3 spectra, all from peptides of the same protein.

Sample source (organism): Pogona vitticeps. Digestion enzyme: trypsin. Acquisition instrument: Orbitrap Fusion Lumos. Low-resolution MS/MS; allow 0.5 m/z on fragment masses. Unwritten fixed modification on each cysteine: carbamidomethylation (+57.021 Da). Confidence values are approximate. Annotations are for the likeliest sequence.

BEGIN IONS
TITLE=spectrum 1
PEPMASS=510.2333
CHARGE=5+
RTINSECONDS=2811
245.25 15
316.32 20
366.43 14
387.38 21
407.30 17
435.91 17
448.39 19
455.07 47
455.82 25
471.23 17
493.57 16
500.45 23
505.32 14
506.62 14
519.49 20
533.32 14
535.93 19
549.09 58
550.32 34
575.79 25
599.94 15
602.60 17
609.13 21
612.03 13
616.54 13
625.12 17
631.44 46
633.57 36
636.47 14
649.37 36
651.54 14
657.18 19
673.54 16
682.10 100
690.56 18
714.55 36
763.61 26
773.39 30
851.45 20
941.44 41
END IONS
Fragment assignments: 714.55 (y6), 851.45 (y7), 519.49 (y9^2), 575.79 (y10^2), 633.57 (y11^2), 682.10 (y12^2), 455.07 (y12^3), 763.61 (y13^2), 649.37 (b5), 533.32 (b4-NH3), 631.44 (b5-H2O), 690.56 (b11-H2O^2)
Interpretation: KNFCVEDEYPDLSVHNNHMAK
Match confidence: 99%
Alternatives: n/a

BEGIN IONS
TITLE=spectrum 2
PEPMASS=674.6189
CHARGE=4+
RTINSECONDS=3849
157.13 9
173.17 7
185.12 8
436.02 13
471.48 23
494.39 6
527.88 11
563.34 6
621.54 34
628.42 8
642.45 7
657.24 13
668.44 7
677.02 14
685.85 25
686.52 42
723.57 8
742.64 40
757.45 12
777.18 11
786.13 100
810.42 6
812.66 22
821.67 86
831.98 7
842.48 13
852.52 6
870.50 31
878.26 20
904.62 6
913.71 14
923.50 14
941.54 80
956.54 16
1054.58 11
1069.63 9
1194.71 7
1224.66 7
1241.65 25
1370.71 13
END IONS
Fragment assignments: 494.39 (y4), 657.24 (y5), 842.48 (y7), 956.54 (y8), 1069.63 (y9), 1241.65 (y11), 621.54 (y11^2), 1370.71 (y12), 685.85 (y12^2), 742.64 (y13^2), 786.13 (y14^2), 821.67 (y15^2), 878.26 (y16^2), 913.71 (y17^2), 185.12 (b2), 642.45 (b6), 436.02 (b8^2), 941.54 (b9), 471.48 (b9^2), 1054.58 (b10), 527.88 (b10^2), 563.34 (b11^2), 1224.66 (y11-NH3), 677.02 (y12-H2O^2), 904.62 (y17-H2O^2), 852.52 (b8-H2O), 923.50 (b9-H2O), 1194.71 (b12-H2O), 157.13 (a2), 870.50 (b8 or b17^2)
Interpretation: AIEKLSVEALASLEGDLNGKYYALK
Match confidence: 99%
Alternatives: n/a

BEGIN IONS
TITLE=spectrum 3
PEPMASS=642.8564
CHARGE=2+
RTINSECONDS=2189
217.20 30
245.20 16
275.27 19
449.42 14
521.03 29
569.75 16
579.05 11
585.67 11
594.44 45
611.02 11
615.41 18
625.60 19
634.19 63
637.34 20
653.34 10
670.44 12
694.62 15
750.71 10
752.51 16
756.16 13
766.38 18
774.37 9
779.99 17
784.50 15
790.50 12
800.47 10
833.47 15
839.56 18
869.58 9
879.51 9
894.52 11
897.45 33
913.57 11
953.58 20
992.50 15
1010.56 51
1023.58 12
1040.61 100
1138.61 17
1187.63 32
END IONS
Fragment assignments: 275.27 (y2), 615.41 (y5), 752.51 (y6), 839.56 (y7), 953.58 (y8), 1040.61 (y9), 521.03 (y9^2), 1187.63 (y10), 594.44 (y10^2), 245.20 (b2), 670.44 (b6), 784.50 (b7), 897.45 (b8), 449.42 (b8^2), 1010.56 (b9), 1138.61 (b10), 1023.58 (y9-NH3), 653.34 (b6-NH3), 766.38 (b7-H2O), 879.51 (b8-H2O), 992.50 (b9-H2O), 217.20 (a2), 634.19 (prec-H2O^2)
Interpretation: PFSNSHNLLKK
Match confidence: 99%
Alternatives: n/a

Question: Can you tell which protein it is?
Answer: creatine kinase (CKB, A0A6J0V223).

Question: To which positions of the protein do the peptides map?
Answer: PFSNSHNLLKK (2-12), KNFCVEDEYPDLSVHNNHMAK (12-32), AIEKLSVEALASLEGDLNGKYYALK (153-177).

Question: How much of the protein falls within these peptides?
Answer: Coverage: 56 of 381 residues, 15%.